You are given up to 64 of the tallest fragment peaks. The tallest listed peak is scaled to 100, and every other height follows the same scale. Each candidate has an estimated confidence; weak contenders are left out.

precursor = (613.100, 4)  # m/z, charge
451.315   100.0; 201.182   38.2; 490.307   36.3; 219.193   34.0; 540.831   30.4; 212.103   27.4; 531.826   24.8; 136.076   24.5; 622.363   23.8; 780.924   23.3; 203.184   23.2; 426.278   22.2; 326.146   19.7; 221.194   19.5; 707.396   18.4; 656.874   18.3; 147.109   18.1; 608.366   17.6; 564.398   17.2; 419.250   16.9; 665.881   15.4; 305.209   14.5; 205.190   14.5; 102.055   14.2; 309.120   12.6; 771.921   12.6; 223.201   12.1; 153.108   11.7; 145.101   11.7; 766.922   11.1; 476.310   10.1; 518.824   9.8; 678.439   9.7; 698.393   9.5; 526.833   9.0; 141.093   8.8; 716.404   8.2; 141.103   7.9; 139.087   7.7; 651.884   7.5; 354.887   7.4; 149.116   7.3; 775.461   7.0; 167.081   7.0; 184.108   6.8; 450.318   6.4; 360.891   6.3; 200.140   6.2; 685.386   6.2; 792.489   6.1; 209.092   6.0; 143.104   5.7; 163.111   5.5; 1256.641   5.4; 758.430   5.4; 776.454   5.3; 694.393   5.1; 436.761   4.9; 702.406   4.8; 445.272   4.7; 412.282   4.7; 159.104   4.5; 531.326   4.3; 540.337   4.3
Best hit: [iTRAQ8plex]-NK[iTRAQ8plex]QTYSTEPNNLK[iTRAQ8plex] [firm]
Calculated mass: 2448.3741 Da
Cleavages seen: 12 of 12
Stretches of unproven order: none
What each peak is:
* 102.055 = immonium E
* 136.076 = immonium Y
* 184.108 = PN-CO internal
* 212.103 = PN internal
* 305.209 = intact tag
* 326.146 = PNN internal
* 419.250 = b1
* 426.278 = b2(2+)
* 436.761 = y5-NH3(2+)
* 445.272 = y5(2+)
* 451.315 = y1
* 490.307 = b3(2+)
* 531.826 = b4-H2O(2+)
* 540.831 = b4(2+)
* 564.398 = y2
* 622.363 = b5(2+)
* 656.874 = b6-H2O(2+)
* 665.881 = b6(2+)
* 678.439 = y3
* 707.396 = b7-H2O(2+)
* 716.404 = b7(2+)
* 771.921 = b8-H2O(2+)
* 775.461 = y4-NH3
* 780.924 = b8(2+)
* 792.489 = y4

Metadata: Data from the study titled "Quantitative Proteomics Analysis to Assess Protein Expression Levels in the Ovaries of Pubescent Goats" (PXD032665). The sample comes from Capra hircus. Sample details: strain: Anhui white goat; material: ovary; itraq mix: prepubertal and pubertal ovaries. The protease here was trypsin. MS used: Q Exactive HF.